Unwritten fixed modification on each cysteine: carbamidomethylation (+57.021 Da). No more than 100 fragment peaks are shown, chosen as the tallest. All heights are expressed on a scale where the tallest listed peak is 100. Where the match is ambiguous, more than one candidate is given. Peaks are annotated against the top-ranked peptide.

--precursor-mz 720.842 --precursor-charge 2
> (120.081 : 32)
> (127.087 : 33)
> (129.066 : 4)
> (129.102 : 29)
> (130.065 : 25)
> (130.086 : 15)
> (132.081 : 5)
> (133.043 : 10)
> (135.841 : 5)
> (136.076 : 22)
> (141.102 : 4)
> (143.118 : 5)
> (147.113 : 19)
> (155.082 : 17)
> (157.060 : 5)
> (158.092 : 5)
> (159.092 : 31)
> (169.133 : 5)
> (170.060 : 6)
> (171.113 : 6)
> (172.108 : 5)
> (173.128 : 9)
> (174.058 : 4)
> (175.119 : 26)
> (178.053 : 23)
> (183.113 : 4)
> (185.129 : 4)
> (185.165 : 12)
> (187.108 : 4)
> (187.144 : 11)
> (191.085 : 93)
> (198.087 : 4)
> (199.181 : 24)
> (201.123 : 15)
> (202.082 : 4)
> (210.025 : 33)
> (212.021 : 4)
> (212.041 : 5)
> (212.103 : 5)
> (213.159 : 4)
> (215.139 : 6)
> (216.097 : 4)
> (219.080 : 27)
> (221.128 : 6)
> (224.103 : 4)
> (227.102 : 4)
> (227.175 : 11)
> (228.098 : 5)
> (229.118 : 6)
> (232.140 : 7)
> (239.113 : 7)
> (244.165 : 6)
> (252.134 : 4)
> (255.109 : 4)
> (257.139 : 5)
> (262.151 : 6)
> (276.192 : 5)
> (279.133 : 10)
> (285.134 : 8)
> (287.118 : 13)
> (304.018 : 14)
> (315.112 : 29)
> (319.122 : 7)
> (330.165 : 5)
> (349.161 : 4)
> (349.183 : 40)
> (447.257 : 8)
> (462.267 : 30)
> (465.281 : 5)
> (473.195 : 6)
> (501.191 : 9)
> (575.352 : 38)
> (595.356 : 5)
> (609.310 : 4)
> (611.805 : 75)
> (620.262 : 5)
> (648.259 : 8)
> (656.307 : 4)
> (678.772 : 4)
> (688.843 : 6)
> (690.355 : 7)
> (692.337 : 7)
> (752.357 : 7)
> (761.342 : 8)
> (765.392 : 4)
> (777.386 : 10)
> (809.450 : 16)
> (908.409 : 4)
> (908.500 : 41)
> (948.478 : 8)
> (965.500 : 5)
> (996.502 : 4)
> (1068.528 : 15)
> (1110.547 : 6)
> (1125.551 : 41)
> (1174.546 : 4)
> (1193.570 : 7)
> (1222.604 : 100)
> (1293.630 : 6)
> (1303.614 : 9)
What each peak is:
175.119	y1 +R
262.151	y2 +S
349.183	y3 +S
462.267	y4 +I
575.352	y5 +L
908.500	y7 +WF
1068.528	y8 +C
1125.551	y9 +G
1222.604	y10 +P
611.805	y10++
1293.630	y11 +A
219.080	b2 +M(+15.99)A
158.092	y1-NH3
155.082	b2-CH4SO
252.134	b3-CH4SO
191.085	a2
688.843	prec-CH4SO++
173.128	int(IS-CO)
183.113	int(IS-H2O)
199.181	int(LI-CO)
201.123	int(IS)
227.175	int(LI)
315.112	int(PGC)
501.191	int(PGCW)
648.259	int(PGCWF)
761.342	int(PGCWFL)
120.081	immonium F
133.043	immonium C(cam)
159.092	immonium W
Rank 1: M(+15.99)APGCWFLISSR (almost certain, 99%)
Source protein: NACHT, LRR and PYD domains-containing protein 11 (NLRP11, P59045) | Organism: Homo sapiens

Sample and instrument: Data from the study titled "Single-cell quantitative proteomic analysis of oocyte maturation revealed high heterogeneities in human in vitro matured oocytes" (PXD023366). organism=Homo sapiens. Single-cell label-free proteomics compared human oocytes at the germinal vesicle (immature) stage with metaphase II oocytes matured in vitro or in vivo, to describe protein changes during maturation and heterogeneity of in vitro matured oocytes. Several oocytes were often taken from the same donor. Single oocytes lysed in RapiGest, reduced with DTT, alkylated with iodoacetamide, digested with trypsin, desalted on StageTips; label-free LC-MS/MS on a Q Exactive HF. The sample: material: oocyte (single cell); time: metaphase II; treatment: in vitro maturation. Cleaved with trypsin. Spectra were acquired by HCD fragmentation; the instrument was Q Exactive HF.